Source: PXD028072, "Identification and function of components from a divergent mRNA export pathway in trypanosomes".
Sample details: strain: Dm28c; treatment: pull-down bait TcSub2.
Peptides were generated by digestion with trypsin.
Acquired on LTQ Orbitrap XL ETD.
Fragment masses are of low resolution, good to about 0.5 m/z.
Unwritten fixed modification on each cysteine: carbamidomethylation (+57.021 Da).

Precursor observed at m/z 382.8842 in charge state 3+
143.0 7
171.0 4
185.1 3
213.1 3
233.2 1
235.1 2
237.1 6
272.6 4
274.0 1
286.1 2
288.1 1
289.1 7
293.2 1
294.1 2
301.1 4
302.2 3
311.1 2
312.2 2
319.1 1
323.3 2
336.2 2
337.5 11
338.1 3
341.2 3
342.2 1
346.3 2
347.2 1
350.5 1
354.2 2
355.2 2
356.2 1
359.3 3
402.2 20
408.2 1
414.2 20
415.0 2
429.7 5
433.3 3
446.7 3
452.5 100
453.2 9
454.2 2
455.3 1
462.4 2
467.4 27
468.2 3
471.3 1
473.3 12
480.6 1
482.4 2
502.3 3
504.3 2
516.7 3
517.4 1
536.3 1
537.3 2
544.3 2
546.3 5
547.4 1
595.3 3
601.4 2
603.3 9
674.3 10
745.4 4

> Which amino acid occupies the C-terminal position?
Arginine, symbol R.

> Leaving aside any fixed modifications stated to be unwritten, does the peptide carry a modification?
None.

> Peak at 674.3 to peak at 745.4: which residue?
The peaks are 71.1 apart, matching alanine (A) with residue mass 71.0.

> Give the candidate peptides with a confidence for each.
RFEIGAALNR (confident, 99%)

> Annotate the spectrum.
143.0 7 ?
171.0 4 ?
185.1 3 ?
213.1 3 ?
233.2 1 ?
235.1 2 ?
237.1 6 y4^2
272.6 4 y5^2
274.0 1 ?
286.1 2 ?
288.1 1 ?
289.1 7 y2
293.2 1 ?
294.1 2 ?
301.1 4 y6^2
302.2 3 ?
311.1 2 ?
312.2 2 ?
319.1 1 ?
323.3 2 ?
336.2 2 ?
337.5 11 b6^2
338.1 3 ?
341.2 3 ?
342.2 1 ?
346.3 2 ?
347.2 1 ?
350.5 1 ?
354.2 2 ?
355.2 2 ?
356.2 1 ?
359.3 3 ?
402.2 20 y3
408.2 1 ?
414.2 20 ?
415.0 2 ?
429.7 5 b8^2
433.3 3 b3
446.7 3 ?
452.5 100 ?
453.2 9 ?
454.2 2 ?
455.3 1 ?
462.4 2 ?
467.4 27 ?
468.2 3 ?
471.3 1 ?
473.3 12 y4
480.6 1 ?
482.4 2 ?
502.3 3 ?
504.3 2 ?
516.7 3 ?
517.4 1 ?
536.3 1 ?
537.3 2 ?
544.3 2 y5
546.3 5 b4
547.4 1 b4 M+1
595.3 3 ?
601.4 2 ?
603.3 9 b5
674.3 10 b6
745.4 4 b7